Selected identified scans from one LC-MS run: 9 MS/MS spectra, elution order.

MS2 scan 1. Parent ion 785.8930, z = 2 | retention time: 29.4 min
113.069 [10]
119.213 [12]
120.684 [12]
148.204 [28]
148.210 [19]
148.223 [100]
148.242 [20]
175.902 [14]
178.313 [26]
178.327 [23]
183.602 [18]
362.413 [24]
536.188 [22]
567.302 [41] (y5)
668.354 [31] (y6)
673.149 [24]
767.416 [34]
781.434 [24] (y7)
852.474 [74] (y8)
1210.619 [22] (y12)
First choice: STTADSGVALTPHASR
How sure: 90%
Monoisotopic mass: 1569.7747 Da | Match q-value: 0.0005 | Observed mass: 1569.771 Da

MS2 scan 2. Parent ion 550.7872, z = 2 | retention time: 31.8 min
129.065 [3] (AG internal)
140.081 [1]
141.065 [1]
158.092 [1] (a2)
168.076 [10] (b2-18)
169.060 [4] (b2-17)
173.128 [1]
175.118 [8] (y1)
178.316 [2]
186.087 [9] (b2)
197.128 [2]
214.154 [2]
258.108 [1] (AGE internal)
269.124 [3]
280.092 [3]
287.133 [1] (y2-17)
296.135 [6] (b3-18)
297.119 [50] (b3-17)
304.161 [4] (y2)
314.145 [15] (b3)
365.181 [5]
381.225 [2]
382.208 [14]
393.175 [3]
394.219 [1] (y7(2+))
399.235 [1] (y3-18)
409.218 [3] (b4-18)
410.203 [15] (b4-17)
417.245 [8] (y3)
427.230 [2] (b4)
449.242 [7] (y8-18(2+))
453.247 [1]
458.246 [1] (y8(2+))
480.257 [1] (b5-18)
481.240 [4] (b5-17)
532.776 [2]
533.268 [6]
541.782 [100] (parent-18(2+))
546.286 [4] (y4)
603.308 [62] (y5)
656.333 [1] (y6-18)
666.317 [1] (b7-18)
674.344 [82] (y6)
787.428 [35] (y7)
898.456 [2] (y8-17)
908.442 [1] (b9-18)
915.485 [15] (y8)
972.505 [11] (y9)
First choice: QGQIAGELER
How sure: 99%
Monoisotopic mass: 1099.5622 Da | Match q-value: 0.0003 | Observed mass: 1099.560 Da

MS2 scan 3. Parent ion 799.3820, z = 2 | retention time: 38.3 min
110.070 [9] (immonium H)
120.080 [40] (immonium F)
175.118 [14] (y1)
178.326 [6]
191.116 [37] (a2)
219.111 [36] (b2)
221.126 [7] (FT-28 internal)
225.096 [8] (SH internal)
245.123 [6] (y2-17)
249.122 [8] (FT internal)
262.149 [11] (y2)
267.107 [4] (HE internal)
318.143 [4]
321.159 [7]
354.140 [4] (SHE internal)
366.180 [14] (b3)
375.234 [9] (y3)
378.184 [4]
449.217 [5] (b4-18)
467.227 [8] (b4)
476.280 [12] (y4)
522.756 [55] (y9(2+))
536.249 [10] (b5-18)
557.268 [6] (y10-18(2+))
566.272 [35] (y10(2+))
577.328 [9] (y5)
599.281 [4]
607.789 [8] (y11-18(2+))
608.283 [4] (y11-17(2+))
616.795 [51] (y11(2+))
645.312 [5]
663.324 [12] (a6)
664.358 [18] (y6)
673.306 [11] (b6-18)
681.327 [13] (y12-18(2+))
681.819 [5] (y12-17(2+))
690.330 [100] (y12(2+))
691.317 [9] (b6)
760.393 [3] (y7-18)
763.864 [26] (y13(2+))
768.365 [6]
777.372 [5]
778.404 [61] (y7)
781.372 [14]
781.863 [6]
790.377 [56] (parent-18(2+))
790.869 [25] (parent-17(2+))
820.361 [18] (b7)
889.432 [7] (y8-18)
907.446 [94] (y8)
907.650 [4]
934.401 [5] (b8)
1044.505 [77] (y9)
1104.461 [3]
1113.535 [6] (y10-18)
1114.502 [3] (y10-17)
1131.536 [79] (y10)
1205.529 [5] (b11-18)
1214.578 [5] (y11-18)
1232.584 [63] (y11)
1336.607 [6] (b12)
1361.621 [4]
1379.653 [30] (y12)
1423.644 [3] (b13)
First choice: AFFTSHENSTTLSR
How sure: 99%
Monoisotopic mass: 1596.7532 Da | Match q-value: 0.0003 | Observed mass: 1596.749 Da

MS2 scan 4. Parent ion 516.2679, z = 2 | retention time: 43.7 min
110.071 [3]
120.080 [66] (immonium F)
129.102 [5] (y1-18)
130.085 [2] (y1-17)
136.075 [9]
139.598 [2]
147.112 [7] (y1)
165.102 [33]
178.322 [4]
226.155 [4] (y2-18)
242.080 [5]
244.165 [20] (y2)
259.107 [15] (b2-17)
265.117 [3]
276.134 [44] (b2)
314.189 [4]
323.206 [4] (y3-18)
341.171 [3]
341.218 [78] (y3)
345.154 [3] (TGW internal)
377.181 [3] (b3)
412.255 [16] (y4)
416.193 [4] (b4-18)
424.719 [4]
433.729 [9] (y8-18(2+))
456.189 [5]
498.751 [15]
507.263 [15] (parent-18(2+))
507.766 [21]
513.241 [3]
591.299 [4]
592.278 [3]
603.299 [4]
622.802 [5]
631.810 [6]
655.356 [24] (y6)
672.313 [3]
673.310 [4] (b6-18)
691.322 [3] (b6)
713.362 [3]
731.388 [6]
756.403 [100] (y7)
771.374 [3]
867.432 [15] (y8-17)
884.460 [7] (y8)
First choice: FQTGWAPPK
How sure: 99%
Monoisotopic mass: 1030.5236 Da | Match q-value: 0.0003 | Observed mass: 1030.521 Da

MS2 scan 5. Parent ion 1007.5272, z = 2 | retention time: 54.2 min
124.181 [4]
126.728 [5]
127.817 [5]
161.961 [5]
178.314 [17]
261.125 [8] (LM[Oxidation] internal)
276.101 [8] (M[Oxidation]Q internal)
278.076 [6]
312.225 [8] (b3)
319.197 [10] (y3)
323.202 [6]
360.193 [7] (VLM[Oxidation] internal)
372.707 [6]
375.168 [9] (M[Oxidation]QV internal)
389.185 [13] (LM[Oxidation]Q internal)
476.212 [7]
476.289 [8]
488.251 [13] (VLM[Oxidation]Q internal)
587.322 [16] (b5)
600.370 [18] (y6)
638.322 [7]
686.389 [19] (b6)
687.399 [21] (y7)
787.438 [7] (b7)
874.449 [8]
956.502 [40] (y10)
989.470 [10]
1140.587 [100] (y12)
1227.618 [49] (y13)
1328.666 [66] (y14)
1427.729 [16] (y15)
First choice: VVLM[Oxidation]QVTSPSPGDSPALATK
How sure: 90%
Monoisotopic mass: 2013.0452 Da | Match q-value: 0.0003 | Observed mass: 2013.040 Da

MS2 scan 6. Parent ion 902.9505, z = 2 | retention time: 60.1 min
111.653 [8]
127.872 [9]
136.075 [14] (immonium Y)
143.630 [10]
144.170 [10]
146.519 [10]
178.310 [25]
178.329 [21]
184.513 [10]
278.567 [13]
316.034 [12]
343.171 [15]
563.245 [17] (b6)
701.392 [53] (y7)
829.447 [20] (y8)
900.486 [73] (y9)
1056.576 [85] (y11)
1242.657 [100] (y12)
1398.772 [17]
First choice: EGGYGVWGVAQPTATGVR
How sure: 90%
Monoisotopic mass: 1803.8904 Da | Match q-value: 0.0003 | Observed mass: 1803.886 Da

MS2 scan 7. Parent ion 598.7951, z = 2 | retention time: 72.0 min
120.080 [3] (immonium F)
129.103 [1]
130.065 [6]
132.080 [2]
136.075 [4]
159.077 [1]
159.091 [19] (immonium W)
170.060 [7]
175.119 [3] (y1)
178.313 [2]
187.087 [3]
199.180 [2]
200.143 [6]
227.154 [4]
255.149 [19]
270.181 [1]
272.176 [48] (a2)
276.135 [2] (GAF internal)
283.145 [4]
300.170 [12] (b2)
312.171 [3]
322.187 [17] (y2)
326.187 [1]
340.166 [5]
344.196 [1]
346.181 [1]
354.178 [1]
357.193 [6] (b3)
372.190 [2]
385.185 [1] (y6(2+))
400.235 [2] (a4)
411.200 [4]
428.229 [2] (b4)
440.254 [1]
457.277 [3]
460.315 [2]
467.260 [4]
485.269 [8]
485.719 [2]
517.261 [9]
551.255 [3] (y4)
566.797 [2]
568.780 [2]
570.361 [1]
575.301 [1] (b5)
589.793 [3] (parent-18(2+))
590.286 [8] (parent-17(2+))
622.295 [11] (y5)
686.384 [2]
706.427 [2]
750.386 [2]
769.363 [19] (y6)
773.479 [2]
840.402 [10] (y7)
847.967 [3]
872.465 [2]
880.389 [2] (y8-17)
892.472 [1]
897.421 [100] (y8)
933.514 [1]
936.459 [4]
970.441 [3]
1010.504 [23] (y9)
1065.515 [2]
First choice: WLGAFANDFR
How sure: 99%
Monoisotopic mass: 1195.5774 Da | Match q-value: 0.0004 | Observed mass: 1195.576 Da
Probable second peptide in the scan: VGLSHVLADEDVVTLVK (3+, m/z 598.67): 270.181 [b3], 460.315 [y4], 706.427 [b7], 773.479 [y7]

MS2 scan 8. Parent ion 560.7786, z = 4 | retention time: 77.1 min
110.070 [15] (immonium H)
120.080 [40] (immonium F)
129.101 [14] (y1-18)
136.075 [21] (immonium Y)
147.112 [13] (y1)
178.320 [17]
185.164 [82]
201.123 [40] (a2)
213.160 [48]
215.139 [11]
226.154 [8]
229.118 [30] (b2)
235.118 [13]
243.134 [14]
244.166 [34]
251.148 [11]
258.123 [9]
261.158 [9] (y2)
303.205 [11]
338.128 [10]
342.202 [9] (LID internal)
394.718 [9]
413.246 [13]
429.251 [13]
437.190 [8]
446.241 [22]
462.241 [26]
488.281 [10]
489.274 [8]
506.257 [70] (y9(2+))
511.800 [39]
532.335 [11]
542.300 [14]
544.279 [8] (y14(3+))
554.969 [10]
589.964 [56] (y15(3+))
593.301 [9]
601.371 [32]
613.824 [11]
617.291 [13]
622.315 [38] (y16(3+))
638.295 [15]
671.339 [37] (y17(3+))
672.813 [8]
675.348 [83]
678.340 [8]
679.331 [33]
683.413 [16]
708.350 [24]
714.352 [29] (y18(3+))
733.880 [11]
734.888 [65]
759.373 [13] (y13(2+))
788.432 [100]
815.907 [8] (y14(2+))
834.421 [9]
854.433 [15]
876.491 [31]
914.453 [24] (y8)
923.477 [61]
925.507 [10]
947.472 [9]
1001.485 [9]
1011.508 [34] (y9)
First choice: VEFPHLIDMFPPHNAAYNK
How sure: 99%
Monoisotopic mass: 2239.0884 Da | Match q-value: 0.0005 | Observed mass: 2239.085 Da

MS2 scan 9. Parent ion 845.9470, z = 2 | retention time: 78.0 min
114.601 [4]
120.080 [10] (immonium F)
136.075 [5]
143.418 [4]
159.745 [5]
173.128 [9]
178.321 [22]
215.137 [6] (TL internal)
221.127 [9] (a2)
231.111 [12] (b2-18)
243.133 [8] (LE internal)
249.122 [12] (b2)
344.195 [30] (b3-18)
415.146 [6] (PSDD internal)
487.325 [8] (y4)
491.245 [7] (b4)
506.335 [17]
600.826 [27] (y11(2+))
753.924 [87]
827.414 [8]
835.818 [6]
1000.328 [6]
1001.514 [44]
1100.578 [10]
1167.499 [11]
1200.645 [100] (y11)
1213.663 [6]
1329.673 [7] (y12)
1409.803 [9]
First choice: FTLEPSDDISVLVQK
How sure: 90%
Monoisotopic mass: 1689.8825 Da | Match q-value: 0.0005 | Observed mass: 1689.879 Da

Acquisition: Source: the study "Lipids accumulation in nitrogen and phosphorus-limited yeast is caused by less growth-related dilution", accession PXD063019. The study's record names Yarrowia lipolytica and Rhodotorula toruloides. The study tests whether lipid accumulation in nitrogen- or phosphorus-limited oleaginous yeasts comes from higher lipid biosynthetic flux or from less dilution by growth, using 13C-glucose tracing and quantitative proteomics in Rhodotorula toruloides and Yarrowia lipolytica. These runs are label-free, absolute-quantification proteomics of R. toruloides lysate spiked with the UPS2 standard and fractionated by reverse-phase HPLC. The digest was prepared with trypsin. MS/MS fragmentation: HCD.